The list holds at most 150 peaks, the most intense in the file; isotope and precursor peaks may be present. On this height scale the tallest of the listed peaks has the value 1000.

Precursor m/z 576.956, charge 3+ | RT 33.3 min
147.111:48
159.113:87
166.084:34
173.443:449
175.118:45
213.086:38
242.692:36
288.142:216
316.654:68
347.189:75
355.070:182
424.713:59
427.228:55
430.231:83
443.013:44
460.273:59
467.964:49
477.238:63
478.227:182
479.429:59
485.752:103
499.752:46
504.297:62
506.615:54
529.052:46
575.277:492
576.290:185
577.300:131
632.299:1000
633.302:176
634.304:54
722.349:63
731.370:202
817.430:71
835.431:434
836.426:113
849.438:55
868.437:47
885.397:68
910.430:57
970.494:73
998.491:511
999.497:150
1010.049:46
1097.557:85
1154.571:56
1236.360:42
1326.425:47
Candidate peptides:
- LGPHVTTEYVGPSSER, 90%
Modifications: none
Molecular formula: C75H117N21O26
Matched intensity: 62%
Bonds covered: 7 of 15
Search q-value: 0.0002
Protein's organism: Homo sapiens
Fragment assignments: 175.118 y1 | 288.142 y5++ | 316.654 y6++ | 478.227 y4 | 499.752 b9++ | 504.297 b5 | 575.277 y5 | 632.299 y6 | 633.302 y6 isotope | 634.304 y6 2nd isotope | 722.349 y13-H2O++ | 731.370 y7 | 817.430 b8-H2O | 835.431 b8 | 970.494 a9 | 998.491 b9 | 999.497 b9 isotope | 1097.557 b10 | 1154.571 b11

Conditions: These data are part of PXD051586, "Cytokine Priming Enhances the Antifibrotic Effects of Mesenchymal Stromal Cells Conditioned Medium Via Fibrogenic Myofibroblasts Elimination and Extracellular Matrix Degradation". Species: Homo sapiens. Conditions of this sample: strain: adipose-derived mesenchymal stromal cells; material: conditioned medium; treatment: none (resting); extract: proteins retained on 3 kDa filter. Digest: trypsin. Note that the instrument was Orbitrap Fusion.